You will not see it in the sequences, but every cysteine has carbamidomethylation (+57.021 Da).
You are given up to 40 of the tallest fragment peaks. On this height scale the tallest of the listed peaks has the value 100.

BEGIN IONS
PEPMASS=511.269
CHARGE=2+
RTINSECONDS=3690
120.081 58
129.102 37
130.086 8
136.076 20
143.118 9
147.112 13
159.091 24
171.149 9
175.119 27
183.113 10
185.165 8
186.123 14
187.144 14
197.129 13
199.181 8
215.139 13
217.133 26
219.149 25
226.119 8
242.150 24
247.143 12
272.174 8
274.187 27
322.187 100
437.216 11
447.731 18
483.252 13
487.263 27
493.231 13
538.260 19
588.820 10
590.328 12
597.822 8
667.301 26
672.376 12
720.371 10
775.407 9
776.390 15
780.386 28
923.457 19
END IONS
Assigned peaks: y1 +R (175.119) | y2 +F (322.187) | y3 +N(deam) (437.216) | y4 +T (538.260) | y5 +E (667.301) | y6 +I (780.386) | b3 +AGI (242.150) | imm F (120.081)
Peptide: AGIIETN(deam)FR
P(correct): 0.99
Explained intensity: 38%
Bond coverage: 6 of 8
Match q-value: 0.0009
Source protein: Ketol-acid reductoisomerase (NADP(+)) (ilvC, Q1LPX7)
Residues: 176-184
Neutral mass: 1020.523 Da
Stretches of unproven order: A1-I3

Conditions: Sample organism: Cupriavidus metallidurans CH34. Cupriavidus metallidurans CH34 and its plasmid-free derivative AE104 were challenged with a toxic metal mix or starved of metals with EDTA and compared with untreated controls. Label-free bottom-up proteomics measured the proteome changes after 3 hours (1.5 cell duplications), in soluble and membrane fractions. Sample conditions: medium: Tris-buffered mineral salt medium with sodium gluconate. Cleaved with trypsin. How were the spectra acquired? On Orbitrap Exploris 480, using HCD.